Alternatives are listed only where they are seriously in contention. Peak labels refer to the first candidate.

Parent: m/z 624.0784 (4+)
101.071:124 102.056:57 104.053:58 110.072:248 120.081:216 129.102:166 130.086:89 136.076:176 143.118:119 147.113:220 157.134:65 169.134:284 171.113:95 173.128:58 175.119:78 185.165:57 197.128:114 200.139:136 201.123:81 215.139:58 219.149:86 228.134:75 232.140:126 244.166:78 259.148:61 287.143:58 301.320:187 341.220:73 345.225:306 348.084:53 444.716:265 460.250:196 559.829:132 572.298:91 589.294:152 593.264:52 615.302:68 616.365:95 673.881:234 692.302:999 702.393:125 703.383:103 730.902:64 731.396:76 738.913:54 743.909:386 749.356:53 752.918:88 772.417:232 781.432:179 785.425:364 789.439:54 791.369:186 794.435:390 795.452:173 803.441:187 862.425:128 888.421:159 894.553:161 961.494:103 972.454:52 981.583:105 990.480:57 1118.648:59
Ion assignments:
* 102.056 = imm E
* 110.072 = imm H
* 143.118 = IG-CO internal
* 169.134 = PV-CO internal
* 171.113 = IG internal
* 175.119 = y1
* 197.128 = PV internal
* 200.139 = a2
* 228.134 = b2
* 232.140 = y2
* 341.220 = b3
* 345.225 = y3
* 348.084 = CED internal
* 444.716 = y8++
* 460.250 = y4
* 559.829 = b10++
* 589.294 = y5
* 616.365 = b11++
* 673.881 = b12++
* 692.302 = y6
* 702.393 = b13++
* 743.909 = b14-H2O++
* 752.918 = b14++
* 791.369 = y7
* 794.435 = b15-H2O++
* 803.441 = b15++
* 888.421 = y8
* 894.553 = b8
* 972.454 = y9-NH3
* 981.583 = b9
* 990.480 = y19-NH3++
* 1118.648 = b10
Leading candidate: NILRNALVSHLDGTTPVCEDIGR
Estimated confidence: 99%
Other possibilities: none
Modifications: none | Elemental formula: C105H177N33O35S | Monoisotopic mass: 2492.2806 Da | Share of listed intensity explained: 61% | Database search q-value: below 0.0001 | From protein: Cytochrome b-c1 complex subunit 1, mitochondrial (Uqcrc1, Q9CZ13) | Taxon: Mus musculus

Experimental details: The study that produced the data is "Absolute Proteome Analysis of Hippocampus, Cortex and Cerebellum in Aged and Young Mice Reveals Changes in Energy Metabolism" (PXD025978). This one is from Mus musculus. Recorded for this sample: strain: C57BL/10J; extract: SDS lysate, MED FASP LysC and trypsin digest. Digestion protease: trypsin. Instrument used: Q Exactive HF. Fragmentation used: HCD.